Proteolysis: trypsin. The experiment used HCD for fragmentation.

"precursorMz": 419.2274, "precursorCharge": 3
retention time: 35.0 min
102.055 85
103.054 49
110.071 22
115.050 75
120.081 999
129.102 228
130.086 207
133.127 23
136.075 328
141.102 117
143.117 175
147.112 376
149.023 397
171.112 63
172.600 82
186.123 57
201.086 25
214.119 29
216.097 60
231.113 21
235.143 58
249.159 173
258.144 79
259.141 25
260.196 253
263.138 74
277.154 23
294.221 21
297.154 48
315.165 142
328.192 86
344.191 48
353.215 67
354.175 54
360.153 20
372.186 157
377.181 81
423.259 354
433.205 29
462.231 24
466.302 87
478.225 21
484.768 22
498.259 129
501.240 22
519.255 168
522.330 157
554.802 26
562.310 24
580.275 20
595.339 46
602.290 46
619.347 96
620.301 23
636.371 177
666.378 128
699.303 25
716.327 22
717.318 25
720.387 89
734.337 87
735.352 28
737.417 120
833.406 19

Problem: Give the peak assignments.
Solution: 147.112 y1 +K, 260.196 y2 +I, 423.259 y3 +Y, 522.330 y4 +V, 636.371 y5 +N, 737.417 y6 +T, 115.050 b1 +(carb)-A, 372.186 b3 +KE, 519.255 b4 +F, 620.301 b5 +T, 734.337 b6 +N, 833.406 b7 +V, 129.102 y1-H2O, 130.086 y1-NH3, 619.347 y5-NH3, 720.387 y6-NH3, 498.259 y8-H2O^2, 562.310 y9-H2O^2, 354.175 b3-H2O, 501.240 b4-H2O, 602.290 b5-H2O, 716.327 b6-H2O, 717.318 b6-NH3, 344.191 a3, 186.123 int(NV-CO), 214.119 int(NV), 216.097 int(TN), 235.143 int(VY-CO), 249.159 int(YI-CO), 258.144 int(KE), 263.138 int(VY), 277.154 int(YI), 297.154 int(TNV-H2O), 315.165 int(TNV), 377.181 int(NVY), 462.231 int(FTNV), 478.225 int(TNVY), 102.055 Imm-E, 120.081 Imm-F, 136.075 Imm-Y

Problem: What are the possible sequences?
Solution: (carb)-AKEFTNVYIK, probability 0.99